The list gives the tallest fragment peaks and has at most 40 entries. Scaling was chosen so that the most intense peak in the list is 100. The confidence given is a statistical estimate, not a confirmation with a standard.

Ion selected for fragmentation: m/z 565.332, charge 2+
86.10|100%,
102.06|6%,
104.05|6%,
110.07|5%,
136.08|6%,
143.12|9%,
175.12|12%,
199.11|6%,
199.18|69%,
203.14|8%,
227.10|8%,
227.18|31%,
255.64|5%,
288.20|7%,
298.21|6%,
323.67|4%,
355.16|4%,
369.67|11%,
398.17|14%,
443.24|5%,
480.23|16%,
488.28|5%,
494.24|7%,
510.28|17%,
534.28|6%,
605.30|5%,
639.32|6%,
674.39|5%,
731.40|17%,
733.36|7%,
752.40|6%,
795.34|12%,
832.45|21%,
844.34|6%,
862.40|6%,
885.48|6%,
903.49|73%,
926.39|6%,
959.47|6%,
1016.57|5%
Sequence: IIATGSVAEIR (secure, 99%)
Modifications: none
Elemental formula: C49H88N14O16
Theoretical neutral mass: 1128.6503 Da
Share of listed intensity explained: 66%
Cleavages seen: 8 of 10
From protein: Amino acid/amide ABC transporter ATP-binding protein 1, HAAT family (Pden_5098, A1BCB4)
Location: 230-240
Organism: Paracoccus denitrificans
Measured neutral mass: 1128.649 Da
Order not fixed by the main ion series: S6-V7, A8-E9
Peak assignments: 86.10 = immonium L/I | 903.49 = y9 | 199.18 = a2 | 227.18 = b2 | 832.45 = y8 | 731.40 = y7 | 175.12 = y1 | 288.20 = y2 | 102.06 = immonium E | 298.21 = b3 | 885.48 = y9-H2O | 674.39 = y6 | 488.28 = y4 | 1016.57 = y10 | 443.24 = y9-H2O++
Likely also present: EHGLDYEVIEPHTR [z=3] - 510.28 = y4 | 639.32 = y5 | 752.40 = y6 | 844.34 = b7

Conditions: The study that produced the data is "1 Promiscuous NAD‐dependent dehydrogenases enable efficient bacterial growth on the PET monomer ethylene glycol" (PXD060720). The sample analysed here came from Paracoccus denitrificans SD1. Sample details: material: cells. The sample was digested using trypsin. Fragmentation: HCD; instrument: Orbitrap Exploris 480.